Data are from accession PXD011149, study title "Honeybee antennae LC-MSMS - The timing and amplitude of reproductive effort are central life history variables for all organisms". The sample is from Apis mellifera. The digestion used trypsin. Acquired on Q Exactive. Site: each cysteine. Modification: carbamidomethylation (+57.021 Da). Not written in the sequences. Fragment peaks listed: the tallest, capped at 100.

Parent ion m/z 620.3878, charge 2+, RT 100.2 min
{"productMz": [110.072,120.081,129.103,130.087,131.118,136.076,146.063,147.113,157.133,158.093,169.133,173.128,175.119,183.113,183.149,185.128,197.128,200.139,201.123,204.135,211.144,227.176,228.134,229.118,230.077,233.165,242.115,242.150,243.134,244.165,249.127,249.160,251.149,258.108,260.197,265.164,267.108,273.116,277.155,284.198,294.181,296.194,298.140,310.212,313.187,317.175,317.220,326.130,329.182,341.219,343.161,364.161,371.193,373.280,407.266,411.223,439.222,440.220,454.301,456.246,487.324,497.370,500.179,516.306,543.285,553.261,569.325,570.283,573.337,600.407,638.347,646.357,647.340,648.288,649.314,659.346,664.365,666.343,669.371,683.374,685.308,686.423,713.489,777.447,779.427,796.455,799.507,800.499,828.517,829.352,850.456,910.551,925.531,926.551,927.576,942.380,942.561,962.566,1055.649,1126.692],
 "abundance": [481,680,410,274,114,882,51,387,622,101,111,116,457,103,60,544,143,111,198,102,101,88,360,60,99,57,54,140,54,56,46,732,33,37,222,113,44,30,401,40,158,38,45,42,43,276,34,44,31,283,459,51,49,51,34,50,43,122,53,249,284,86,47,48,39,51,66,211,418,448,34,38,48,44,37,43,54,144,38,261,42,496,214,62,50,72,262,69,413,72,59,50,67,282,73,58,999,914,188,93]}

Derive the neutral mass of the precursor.
(m/z − 1.00728) × 2 = 1238.761 Da.

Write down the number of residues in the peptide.
Residues: 11.

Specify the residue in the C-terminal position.
Lysine, i.e. K.

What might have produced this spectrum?
#1 LAINDILNIIK	firm

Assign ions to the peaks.
y1-18 (129.103); y1-17 (130.087); y1 (147.113); a2 (157.133); b2 (185.128); y2 (260.197); int ILN (341.219); int IND (343.161); y3 (373.280); int ILNI (454.301); int INDI (456.246); y4 (487.324); y5 (600.407); y6 (713.489); y7 (828.517); y8-17 (925.531); y8 (942.561); b9-18 (962.566); y9 (1055.649); y10 (1126.692)

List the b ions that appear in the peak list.
b2.

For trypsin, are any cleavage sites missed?
The peptide contains none.